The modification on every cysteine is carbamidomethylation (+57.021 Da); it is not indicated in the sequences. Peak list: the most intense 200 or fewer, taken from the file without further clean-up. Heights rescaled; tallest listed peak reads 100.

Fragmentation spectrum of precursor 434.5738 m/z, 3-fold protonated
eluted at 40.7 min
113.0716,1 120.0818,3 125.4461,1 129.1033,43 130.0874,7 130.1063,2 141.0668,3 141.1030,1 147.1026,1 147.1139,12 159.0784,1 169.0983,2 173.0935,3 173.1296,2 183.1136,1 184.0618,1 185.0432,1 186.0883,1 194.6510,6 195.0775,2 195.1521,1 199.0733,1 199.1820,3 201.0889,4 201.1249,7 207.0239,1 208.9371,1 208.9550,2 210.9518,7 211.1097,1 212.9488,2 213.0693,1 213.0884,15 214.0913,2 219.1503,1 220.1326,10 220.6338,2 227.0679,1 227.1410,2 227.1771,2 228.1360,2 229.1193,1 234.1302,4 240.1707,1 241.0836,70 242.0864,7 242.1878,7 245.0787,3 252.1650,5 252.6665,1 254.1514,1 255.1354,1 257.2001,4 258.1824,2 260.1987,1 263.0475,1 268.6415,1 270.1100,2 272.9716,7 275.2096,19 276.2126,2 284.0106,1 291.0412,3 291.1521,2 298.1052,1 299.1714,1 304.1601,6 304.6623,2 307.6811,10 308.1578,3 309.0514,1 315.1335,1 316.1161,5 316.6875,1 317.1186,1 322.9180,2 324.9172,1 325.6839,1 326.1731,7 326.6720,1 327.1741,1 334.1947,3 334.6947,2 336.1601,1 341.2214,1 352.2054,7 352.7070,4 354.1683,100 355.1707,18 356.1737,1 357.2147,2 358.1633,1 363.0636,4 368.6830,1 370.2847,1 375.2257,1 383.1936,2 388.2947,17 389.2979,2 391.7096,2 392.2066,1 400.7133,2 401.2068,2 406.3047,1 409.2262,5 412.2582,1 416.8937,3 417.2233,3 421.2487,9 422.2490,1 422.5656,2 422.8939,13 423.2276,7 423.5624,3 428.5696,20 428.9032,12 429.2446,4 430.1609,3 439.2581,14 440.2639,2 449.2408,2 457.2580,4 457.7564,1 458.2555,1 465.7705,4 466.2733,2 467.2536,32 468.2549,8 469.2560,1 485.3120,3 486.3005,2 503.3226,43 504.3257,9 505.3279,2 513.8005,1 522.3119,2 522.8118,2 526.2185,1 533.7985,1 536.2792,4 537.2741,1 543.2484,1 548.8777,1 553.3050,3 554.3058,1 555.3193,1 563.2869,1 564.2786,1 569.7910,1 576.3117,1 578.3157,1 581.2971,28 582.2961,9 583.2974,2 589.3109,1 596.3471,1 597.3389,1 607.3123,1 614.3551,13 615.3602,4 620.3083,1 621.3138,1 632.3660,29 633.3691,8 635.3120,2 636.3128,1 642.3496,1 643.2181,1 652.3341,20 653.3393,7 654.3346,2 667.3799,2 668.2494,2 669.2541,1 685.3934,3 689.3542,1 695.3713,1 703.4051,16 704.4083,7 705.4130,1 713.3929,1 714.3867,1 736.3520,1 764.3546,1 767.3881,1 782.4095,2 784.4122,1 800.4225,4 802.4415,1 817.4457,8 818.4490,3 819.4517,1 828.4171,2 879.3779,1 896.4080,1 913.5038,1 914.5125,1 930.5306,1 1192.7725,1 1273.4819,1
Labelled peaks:
  147.1139 y1 +K
  275.2096 y2 +K
  388.2947 y3 +I
  194.6510 y3^2
  503.3226 y4 +D
  252.1650 y4^2
  632.3660 y5 +E
  316.6875 y5^2
  703.4051 y6 +A
  352.2054 y6^2
  817.4457 y7 +N
  409.2262 y7^2
  930.5306 y8 +L
  465.7705 y8^2
  522.3119 y9^2 +L
  129.1033 y1-H2O
  130.0874 y1-NH3
  257.2001 y2-H2O
  258.1824 y2-NH3
  370.2847 y3-H2O
  485.3120 y4-H2O
  486.3005 y4-NH3
  614.3551 y5-H2O
  307.6811 y5-H2O^2
  685.3934 y6-H2O
  800.4225 y7-NH3
  400.7133 y7-NH3^2
  913.5038 y8-NH3
  457.2580 y8-NH3^2
  513.8005 y9-NH3^2
  241.0836 b2-H2O
  354.1683 b3-H2O
  467.2536 b4-H2O
  581.2971 b5-H2O
  652.3341 b6-H2O
  896.4080 b8-H2O
  569.7910 b10-NH3^2
  428.5696 parent-H2O^3
  173.0935 internal AE-CO
  186.0883 internal NA
  199.1820 internal LL-CO
  201.0889 internal AE
  201.1249 internal DL-CO
  227.0679 internal ED-H2O
  227.1771 internal LL
  228.1360 internal LN
  229.1193 internal DL
  242.1878 internal IK
  245.0787 internal ED
  298.1052 internal AED-H2O
  299.1714 internal LNA
  315.1335 internal NAE
  316.1161 internal AED
  341.2214 internal LLN
  357.2147 internal DIK
  358.1633 internal EDI
  412.2582 internal LLNA
  430.1609 internal NAED
  130.1063 y1-H2O+i
  195.1521 y3^2+i
  242.0864 b2-H2O+i
  252.6665 y4^2+i
  276.2126 y2+i
  317.1186 internal AED+i
  352.7070 y6^2+i
  355.1707 b3-H2O+i
  356.1737 b3-H2O+2i
  389.2979 y3+i
  428.9032 parent-H2O^3+i
  457.7564 y8-NH3^2+i
  458.2555 y8-NH3^2+2i
  466.2733 y8^2+i
  468.2549 b4-H2O+i
  469.2560 b4-H2O+2i
  504.3257 y4+i
  505.3279 y4+2i
  522.8118 y9^2+i
  582.2961 b5-H2O+i
  583.2974 b5-H2O+2i
  615.3602 y5-H2O+i
  633.3691 y5+i
  653.3393 b6-H2O+i
  704.4083 y6+i
  705.4130 y6+2i
  818.4490 y7+i
  819.4517 y7+2i
  914.5125 y8-NH3+i
Match: (ac)-TDLLNAEDIKK (confident)
Modifications: acetylation on the N-terminus | Elemental formula: C56H96N14O21 | Precursor mass error: +9.3 ppm | Protein's organism: Homo sapiens | Measured neutral mass: 1300.700 Da | Stretches of unproven order: T1-D2

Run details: Sampled organism(s): Homo sapiens. Spectra were acquired by HCD fragmentation.